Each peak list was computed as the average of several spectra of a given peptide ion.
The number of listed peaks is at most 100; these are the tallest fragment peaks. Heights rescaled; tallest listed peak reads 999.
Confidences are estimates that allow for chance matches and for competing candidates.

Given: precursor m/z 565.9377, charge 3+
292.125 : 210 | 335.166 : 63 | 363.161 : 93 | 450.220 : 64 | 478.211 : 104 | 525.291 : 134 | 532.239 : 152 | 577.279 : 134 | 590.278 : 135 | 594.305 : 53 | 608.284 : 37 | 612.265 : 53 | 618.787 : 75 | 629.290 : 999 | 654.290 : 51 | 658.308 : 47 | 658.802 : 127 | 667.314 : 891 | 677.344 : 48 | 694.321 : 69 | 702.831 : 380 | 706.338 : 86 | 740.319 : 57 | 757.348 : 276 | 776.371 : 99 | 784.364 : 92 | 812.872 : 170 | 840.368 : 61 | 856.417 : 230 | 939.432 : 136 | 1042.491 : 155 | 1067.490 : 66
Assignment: AGYAPGHWVQPGQGDR
Conf.: 99%
Not ruled out: none close
Elemental formula: C75H106N24O22
Share of listed intensity explained: 90%
Cleavages seen: 11 of 15
Residues whose order the peaks leave open: G12-R16
Annotation: 292.125 -> b3, 335.166 -> a4, 363.161 -> b4, 478.211 -> int(PGHW), 532.239 -> y5, 577.279 -> int(PGHWV), 590.278 -> y10^2, 612.265 -> y6-NH3, 618.787 -> y11^2, 629.290 -> y6, 654.290 -> b7, 658.308 -> y12-H2O^2, 658.802 -> y12-NH3^2, 667.314 -> y12^2, 694.321 -> y13-NH3^2, 702.831 -> y13^2, 740.319 -> y7-NH3, 757.348 -> y7, 784.364 -> y14^2, 812.872 -> y15^2, 840.368 -> b8, 856.417 -> y8, 939.432 -> b9, 1042.491 -> y9, 1067.490 -> b10

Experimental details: This one is from Zea mays. Note that fragmentation was by CID.